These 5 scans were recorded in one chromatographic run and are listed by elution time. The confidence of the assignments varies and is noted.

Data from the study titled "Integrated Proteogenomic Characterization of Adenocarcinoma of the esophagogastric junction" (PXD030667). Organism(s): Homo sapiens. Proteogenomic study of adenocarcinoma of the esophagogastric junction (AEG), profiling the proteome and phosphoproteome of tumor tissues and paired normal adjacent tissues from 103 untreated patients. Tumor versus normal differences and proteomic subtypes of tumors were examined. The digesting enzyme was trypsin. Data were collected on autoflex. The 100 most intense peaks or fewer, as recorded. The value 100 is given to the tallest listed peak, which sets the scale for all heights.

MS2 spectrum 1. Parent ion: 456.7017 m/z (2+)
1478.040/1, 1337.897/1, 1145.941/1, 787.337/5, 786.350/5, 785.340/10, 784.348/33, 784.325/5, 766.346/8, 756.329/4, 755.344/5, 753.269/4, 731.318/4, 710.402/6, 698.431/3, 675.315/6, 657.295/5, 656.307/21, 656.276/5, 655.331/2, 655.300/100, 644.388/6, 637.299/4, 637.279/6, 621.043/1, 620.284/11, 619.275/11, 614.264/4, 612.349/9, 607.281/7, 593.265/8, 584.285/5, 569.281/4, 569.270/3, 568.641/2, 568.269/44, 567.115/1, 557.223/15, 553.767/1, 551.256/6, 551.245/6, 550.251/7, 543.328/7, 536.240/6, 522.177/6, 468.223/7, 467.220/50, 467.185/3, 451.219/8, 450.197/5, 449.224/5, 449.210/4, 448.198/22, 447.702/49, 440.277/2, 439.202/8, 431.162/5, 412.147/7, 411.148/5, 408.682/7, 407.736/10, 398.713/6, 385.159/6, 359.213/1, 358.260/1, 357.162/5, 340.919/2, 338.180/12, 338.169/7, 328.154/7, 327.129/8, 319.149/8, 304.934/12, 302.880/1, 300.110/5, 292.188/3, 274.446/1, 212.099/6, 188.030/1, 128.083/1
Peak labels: y2 = 338.180, y3 = 467.220, y4 = 568.269, y5 = 655.300, y5 2+ = 328.154, y6 = 784.348, y3-H2O = 449.210, y3-NH3 = 450.197, y4-NH3 = 551.245, y5-H2O 2+ = 319.149, b3-H2O = 327.129, b5-H2O = 557.223, prec-H2O 2+ = 447.702, y3 iso1 = 468.223, y4 iso1 = 569.270, y5 iso1 = 656.307
Peptide call: QESTEYR
Posterior probability: 0.95
PTMs: none
Source protein: Vimentin (VIM, P08670)

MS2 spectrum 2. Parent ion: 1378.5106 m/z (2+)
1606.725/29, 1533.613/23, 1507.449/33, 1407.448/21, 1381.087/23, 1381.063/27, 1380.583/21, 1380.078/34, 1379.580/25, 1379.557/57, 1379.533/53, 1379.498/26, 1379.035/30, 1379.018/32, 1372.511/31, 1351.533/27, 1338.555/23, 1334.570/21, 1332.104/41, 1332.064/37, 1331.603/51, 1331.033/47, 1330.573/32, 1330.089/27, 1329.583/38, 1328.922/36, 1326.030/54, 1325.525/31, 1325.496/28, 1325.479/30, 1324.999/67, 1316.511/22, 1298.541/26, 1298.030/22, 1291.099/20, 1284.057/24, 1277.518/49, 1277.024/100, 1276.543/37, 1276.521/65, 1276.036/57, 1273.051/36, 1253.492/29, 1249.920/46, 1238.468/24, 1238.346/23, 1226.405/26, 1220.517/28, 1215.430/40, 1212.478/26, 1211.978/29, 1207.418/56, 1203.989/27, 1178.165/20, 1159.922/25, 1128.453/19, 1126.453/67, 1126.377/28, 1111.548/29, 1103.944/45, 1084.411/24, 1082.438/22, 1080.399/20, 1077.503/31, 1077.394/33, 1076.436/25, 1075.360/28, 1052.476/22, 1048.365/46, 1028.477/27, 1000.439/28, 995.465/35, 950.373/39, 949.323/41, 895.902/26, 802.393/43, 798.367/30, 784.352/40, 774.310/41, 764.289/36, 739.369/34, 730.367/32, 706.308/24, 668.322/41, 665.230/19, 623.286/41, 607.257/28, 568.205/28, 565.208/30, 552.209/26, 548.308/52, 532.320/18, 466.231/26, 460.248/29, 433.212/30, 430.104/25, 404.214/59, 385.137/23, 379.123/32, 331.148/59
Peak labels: no ion series assigned
Peptide call: unidentified

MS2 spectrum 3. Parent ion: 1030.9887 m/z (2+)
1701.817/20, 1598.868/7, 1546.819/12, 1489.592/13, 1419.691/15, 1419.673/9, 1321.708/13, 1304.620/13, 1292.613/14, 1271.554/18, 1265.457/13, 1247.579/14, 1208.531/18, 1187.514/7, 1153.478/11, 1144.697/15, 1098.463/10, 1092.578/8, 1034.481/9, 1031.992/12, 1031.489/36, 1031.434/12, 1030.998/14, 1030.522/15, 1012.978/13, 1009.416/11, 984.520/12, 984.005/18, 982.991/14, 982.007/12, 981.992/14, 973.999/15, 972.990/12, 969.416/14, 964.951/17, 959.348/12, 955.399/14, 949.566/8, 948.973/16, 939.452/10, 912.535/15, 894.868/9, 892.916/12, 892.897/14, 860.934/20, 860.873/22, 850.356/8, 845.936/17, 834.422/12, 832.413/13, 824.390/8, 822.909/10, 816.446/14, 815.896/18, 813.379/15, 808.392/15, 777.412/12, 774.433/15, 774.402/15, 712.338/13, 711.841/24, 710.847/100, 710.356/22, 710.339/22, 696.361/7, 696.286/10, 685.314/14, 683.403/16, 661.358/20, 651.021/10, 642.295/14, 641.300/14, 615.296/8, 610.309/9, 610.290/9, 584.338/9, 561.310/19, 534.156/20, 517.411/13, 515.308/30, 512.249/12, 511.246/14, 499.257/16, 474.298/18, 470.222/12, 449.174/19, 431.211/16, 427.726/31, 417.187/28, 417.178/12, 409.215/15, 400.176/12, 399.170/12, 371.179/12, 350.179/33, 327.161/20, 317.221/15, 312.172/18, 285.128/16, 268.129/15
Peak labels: y3 = 317.221, y9 = 939.452, y14 = 1419.691, y14 2+ = 710.356, y16 2+ = 822.909, b4 = 417.178, b6 = 642.295, y6-H3PO4 = 584.338, y7-H3PO4 = 683.403, y10-H3PO4 = 912.535, y13-H2O = 1304.620, y14-H3PO4 = 1321.708, y14-H3PO4 2+ = 661.358, y16-H3PO4 = 1546.819, b4-H2O = 399.170, b10-NH3 = 1034.481, prec-H3PO4 2+ = 982.007, prec 2+ = 1030.998
Peptide call: MPSTPQPPNTAGTVS[+79.9663]PTGIK
Posterior probability: 0.55
Competing matches: MPSTPQPPNTAGTVSPT[+79.9663]GIK (0.10); something else (0.35)
Positional isomers that this scan does not fully resolve.

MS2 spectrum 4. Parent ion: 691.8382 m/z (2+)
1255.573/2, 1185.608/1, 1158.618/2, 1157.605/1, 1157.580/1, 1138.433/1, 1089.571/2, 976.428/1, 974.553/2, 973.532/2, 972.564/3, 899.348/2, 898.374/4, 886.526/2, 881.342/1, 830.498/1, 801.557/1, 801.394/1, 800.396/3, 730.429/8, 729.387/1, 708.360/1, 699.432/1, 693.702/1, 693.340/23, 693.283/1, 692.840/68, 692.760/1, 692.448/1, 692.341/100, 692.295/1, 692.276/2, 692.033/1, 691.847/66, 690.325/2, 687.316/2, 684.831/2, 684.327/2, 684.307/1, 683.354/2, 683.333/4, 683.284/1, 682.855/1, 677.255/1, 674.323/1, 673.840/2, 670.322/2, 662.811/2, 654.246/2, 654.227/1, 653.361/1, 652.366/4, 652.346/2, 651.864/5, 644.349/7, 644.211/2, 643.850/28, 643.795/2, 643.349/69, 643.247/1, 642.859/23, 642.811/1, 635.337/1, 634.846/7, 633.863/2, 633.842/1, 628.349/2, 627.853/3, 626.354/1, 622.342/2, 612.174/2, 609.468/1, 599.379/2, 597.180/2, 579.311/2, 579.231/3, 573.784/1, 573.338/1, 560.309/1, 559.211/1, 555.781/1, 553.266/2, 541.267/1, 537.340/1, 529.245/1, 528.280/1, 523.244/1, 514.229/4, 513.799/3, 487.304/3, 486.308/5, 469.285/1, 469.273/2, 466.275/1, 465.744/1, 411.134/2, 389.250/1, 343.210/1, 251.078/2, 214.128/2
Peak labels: no ion series assigned
Peptide call: no confident match

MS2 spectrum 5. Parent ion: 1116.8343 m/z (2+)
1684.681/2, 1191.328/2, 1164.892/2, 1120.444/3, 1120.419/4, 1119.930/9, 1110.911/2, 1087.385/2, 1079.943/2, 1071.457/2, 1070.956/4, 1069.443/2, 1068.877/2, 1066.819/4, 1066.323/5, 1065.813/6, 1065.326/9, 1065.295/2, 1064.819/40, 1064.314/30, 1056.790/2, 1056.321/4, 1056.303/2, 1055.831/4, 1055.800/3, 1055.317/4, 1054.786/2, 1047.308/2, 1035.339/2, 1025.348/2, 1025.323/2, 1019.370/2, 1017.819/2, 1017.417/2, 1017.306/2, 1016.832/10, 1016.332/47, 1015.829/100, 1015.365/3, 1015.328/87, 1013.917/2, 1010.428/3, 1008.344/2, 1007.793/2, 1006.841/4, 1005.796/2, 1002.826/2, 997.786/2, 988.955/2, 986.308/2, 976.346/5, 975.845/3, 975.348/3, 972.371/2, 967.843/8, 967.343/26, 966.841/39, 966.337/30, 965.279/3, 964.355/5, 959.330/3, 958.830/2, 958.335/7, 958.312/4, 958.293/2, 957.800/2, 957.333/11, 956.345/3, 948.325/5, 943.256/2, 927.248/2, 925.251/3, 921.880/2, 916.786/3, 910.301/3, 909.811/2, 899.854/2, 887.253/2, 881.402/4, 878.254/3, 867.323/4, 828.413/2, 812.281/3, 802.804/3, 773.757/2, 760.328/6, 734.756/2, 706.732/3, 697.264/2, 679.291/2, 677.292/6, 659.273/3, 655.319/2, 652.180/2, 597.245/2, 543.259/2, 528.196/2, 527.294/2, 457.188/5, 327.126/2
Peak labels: no ion series assigned
Peptide call: unidentified